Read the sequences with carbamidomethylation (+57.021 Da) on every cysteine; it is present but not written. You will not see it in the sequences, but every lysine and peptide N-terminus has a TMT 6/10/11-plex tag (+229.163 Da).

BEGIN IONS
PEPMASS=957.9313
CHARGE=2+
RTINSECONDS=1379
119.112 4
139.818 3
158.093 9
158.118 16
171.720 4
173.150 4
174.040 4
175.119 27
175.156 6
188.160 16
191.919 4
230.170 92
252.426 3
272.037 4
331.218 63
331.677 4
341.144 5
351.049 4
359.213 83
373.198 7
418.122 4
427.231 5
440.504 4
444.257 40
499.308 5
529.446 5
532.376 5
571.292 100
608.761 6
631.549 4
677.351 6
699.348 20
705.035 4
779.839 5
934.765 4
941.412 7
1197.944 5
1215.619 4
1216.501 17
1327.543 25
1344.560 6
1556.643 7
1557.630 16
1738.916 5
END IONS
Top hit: EPDQPPCCEEPTAR
P(correct): 90%
Runners-up: n/a
Chemical formula: C75[13C]4H124N21[15N]O29S2 | Monoisotopic mass: 1913.8451 Da | Mass error: +1.6 ppm | Precursor neutral mass: 1913.848 Da | Order not fixed by the main ion series: P2-D3, P5-E10, P11-A13
Ions assigned: 571.292 b3; 230.170 cleaved tag; 359.213 b1; 331.218 a1; 444.257 y4; 175.119 y1; 1327.543 y11-NH3; 699.348 b4; 1216.501 y10; 158.093 y1-NH3; 1556.643 y13; 1344.560 y11; 608.761 y10(2+); 341.144 internal PDQ; 427.231 y4-NH3; 418.122 internal PCC

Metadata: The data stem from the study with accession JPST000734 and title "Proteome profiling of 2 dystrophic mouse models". The sample derives from Mus musculus. Experimental condition: strain: C57BL/6 background; material: tibialis anterior muscle; health: mixed: healthy and Duchenne muscular dystrophy models; time: 80 weeks of age; multiplexed genotypes: wild type, mdx, mdx52 (3 mice each); fraction: IEF fraction 14. Cleaved with trypsin. Instrument and fragmentation method: Q Exactive, HCD.